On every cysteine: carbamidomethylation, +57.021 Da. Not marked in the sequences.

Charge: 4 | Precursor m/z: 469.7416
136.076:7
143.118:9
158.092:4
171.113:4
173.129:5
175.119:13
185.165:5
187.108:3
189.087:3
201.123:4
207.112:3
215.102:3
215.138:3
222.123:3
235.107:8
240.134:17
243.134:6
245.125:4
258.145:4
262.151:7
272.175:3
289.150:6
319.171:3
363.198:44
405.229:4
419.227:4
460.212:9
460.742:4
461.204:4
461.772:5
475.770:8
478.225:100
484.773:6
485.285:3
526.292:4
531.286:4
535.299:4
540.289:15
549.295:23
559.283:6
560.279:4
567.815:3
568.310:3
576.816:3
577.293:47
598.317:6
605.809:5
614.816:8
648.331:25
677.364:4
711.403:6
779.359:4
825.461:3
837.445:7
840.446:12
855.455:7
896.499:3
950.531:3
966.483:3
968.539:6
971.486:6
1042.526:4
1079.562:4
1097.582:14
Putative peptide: EKPKGDSLLEMAVDTSR
Probability correct: 99%
Close rivals: none close
Calculated mass: 1874.9408 Da
Order not shown by the fragments: E1-K2, P3-L8
Annotation:
175.12,y1
262.15,y2
363.20,y3
478.23,y4
577.29,y5
289.15,y5++
648.33,y6
258.15,b2
855.46,b8
968.54,b9
484.77,b9++
1097.58,b10
549.30,b10++
614.82,b11++
158.09,y1-NH3
245.13,y2-NH3
460.21,y4-H2O
559.28,y5-H2O
240.13,b2-H2O
319.17,b6-H2O++
837.45,b8-H2O
419.23,b8-H2O++
950.53,b9-H2O
475.77,b9-H2O++
540.29,b10-H2O++
605.81,b11-H2O++
143.12,internal AV-CO
171.11,internal AV
173.13,internal SL-CO
187.11,internal VD-CO
189.09,internal TS
201.12,internal SL
215.10,internal VD
215.14,internal LE-CO
243.13,internal LE
598.32,internal PKGDSL

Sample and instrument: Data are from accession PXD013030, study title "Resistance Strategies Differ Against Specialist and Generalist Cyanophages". Proteins were digested with trypsin. The fragmentation method was HCD, and the measurements were made on Q Exactive.